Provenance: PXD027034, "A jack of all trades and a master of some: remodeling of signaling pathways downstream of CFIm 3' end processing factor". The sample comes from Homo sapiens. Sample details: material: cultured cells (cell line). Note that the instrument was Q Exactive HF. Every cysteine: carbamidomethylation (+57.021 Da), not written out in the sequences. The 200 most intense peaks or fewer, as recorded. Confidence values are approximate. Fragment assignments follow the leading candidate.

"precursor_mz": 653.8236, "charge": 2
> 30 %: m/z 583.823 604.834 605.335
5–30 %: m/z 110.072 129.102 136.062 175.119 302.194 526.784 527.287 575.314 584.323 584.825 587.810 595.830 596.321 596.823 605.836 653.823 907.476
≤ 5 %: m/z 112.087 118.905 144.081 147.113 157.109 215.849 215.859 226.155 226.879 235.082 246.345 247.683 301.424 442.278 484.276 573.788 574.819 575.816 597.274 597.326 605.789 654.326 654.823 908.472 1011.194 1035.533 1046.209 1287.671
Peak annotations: no assignments
First choice: none found
Measured neutral mass: 1305.633 Da